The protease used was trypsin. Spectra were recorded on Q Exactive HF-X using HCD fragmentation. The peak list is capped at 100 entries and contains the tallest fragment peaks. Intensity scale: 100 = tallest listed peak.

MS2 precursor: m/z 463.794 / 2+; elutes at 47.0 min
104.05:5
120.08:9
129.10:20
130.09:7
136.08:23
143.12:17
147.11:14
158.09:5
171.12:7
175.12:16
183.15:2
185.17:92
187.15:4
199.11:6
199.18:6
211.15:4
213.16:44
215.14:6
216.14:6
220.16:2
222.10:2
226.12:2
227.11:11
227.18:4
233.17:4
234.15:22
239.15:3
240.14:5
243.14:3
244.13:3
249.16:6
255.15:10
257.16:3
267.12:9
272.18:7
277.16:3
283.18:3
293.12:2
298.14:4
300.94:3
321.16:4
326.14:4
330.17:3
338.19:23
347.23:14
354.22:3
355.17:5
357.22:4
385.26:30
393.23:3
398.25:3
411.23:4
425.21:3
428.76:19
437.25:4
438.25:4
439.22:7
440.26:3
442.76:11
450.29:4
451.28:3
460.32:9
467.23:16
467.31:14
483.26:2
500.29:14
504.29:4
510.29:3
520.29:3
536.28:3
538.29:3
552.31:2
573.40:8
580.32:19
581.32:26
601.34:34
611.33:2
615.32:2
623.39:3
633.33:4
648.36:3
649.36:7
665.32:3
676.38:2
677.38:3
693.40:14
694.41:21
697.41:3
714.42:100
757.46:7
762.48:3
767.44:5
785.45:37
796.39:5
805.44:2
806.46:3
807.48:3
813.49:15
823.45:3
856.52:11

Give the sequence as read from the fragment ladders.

The precursor appears at m/z 463.794 with charge 2+; its neutral mass is 925.573 Da.

We read the y series from the C-terminus, starting from water plus a proton (19.018):
y1 175.12: +156.10 = R
y2 272.18: +97.06 = P
y3 385.26: +113.08 = L/I
y4 500.29: +115.03 = D
y5 601.34: +101.05 = T
y6 714.42: +113.08 = L/I
y7 813.49: +99.07 = V
Gap from the last y ion to MH+: 113.09 = L/I

Peptide: IVLTDLPR | calculated mass: 925.560 Da. Telling L from I takes more than these masses.

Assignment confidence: very strong, 99%
Peak labels:
158.09: y1-NH3
175.12: y1
185.17: a2
213.16: b2
255.15: y2-NH3
272.18: y2
330.17: internal-LTD
385.26: y3
398.25: y7-H2O++
483.26: y4-NH3
500.29: y4
601.34: y5
714.42: y6
813.49: y7
Probable second peptide in the scan: KQPLPEILEYR/3 at m/z 462.60, with b2 257.16, y2 338.19, b3 354.22, y3 467.23, b4 467.31, y4 580.32, b6 693.40